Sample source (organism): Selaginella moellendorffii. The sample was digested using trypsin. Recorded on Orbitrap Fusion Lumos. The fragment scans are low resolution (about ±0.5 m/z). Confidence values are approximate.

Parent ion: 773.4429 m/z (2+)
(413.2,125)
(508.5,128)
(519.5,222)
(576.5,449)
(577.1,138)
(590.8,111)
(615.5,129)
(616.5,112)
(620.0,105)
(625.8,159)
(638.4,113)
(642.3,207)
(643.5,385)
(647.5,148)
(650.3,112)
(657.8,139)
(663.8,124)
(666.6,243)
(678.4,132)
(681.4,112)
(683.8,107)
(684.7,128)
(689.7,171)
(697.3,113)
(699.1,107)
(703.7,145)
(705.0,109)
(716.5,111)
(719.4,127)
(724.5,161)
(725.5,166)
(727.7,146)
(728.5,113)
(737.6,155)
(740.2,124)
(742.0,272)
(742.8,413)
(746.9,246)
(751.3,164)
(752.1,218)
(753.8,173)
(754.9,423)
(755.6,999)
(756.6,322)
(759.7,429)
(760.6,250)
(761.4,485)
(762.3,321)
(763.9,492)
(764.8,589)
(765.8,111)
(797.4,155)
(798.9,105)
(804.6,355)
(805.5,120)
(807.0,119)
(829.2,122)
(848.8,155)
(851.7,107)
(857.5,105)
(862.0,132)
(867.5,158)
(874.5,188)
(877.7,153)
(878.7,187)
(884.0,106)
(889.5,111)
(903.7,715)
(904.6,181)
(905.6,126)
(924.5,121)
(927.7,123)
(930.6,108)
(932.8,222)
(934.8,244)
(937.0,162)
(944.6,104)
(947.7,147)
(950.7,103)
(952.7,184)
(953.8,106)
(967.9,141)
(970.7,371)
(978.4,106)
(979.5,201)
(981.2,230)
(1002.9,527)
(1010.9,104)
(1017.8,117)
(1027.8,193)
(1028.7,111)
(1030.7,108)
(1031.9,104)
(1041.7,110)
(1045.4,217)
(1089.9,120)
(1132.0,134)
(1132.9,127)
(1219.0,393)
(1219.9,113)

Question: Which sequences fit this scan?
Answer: TLLSEVVDIGTASIK, very strong

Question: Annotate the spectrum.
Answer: 519.5 [y5] | 576.5 [y6] | 615.5 [a6] | 643.5 [b6] | 689.7 [y7] | 742.8 [b7] | 764.8 [precursor-H2O(2+)] | 804.6 [y8] | 805.5 [y8 iso1] | 857.5 [b8] | 903.7 [y9] | 904.6 [y9 iso1] | 952.7 [b9-H2O] | 953.8 [b9-H2O iso1] | 970.7 [b9] | 1002.9 [y10] | 1027.8 [b10] | 1028.7 [b10 iso1] | 1132.0 [y11] | 1219.0 [y12] | 1219.9 [y12 iso1]

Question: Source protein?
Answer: VHS domain-containing protein (SELMODRAFT_440067, D8R9V6), residues 164 to 178.

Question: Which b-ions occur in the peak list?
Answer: b6, b7, b8, b9 and b10.

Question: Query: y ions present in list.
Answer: y5, y6, y7, y8, y9, y10, y11 and y12.